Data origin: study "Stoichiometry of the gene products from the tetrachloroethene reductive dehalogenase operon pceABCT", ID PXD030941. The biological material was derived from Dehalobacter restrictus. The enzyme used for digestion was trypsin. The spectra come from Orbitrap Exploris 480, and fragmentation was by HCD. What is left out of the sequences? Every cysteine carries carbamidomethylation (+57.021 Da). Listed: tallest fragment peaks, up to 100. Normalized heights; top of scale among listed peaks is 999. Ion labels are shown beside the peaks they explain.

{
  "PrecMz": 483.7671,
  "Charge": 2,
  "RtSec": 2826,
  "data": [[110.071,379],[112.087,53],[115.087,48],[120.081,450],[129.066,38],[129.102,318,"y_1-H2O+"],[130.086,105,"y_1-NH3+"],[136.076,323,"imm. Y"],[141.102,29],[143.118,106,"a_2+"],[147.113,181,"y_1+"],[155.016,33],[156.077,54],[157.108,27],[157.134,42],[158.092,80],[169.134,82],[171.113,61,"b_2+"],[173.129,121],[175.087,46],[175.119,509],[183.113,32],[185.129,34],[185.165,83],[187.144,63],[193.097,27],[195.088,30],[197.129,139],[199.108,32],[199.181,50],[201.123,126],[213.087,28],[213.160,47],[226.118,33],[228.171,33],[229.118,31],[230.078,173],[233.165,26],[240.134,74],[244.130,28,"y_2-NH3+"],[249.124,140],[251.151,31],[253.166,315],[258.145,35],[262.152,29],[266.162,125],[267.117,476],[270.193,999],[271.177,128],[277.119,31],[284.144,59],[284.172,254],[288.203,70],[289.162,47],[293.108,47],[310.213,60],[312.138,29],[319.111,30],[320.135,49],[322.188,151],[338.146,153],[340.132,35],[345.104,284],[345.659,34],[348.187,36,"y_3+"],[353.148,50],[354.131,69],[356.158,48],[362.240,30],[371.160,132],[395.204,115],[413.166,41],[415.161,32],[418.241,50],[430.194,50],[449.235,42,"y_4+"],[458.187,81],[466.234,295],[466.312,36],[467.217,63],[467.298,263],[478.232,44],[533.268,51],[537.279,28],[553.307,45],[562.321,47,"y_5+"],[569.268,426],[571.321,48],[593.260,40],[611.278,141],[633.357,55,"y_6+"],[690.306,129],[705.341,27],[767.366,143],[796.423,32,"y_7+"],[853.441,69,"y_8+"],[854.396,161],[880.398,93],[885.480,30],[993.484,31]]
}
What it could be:
1. LGYALTSNK | probable, 90%
Chemical formula: C43H71N11O14
Precursor error: +1.5 ppm
Protein match: threonine-phosphate decarboxylase (GQ588_08405, A0A857DJI5)
Position in protein: 223-231
Order taken from the database: S7-N8